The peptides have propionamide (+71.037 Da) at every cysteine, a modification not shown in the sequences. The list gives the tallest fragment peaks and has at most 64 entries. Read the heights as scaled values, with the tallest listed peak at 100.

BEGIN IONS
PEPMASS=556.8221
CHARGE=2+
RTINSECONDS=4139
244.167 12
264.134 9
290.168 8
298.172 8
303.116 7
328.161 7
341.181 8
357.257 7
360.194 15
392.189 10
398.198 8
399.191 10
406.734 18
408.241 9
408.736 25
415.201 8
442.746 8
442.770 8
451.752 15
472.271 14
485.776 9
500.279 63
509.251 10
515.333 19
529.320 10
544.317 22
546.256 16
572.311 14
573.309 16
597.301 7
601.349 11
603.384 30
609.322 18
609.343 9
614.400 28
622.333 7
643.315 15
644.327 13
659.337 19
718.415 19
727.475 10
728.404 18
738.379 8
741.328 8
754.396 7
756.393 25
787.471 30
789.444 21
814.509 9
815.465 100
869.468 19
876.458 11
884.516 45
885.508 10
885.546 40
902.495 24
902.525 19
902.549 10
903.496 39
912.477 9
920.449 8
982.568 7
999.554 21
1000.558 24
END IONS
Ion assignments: 244.17 [y2] | 603.38 [y5] | 718.42 [y6] | 815.47 [y7] | 408.24 [y7^2] | 902.50 [y8] | 451.75 [y8^2] | 999.55 [y9] | 500.28 [y9^2] | 298.17 [b3] | 609.32 [b6] | 756.39 [b7] | 869.47 [b8] | 442.75 [y8-18^2] | 738.38 [b7-18] | 1000.56 [y9 M+1]
Likeliest peptide: IPSPDVFLPK
Conf.: 0.99
Formula: C54H85N11O14
Calculated monoisotopic mass: 1111.6277 Da
Precursor mass error: +1.7 ppm
Matched intensity: 37%
Bond coverage: 8 of 9
Protein: Plasma membrane calcium-transporting ATPase 4 (ATP2B4, P23634)
Position in protein: 490-499
Taxon: Homo sapiens

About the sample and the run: Taxonomy: Homo sapiens. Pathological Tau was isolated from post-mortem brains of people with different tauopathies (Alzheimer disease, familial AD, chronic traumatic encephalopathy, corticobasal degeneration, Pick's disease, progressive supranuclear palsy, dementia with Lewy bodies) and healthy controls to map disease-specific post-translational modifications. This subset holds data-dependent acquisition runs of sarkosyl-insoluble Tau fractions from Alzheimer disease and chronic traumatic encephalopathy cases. Digest: trypsin. The data come from timsTOF Pro.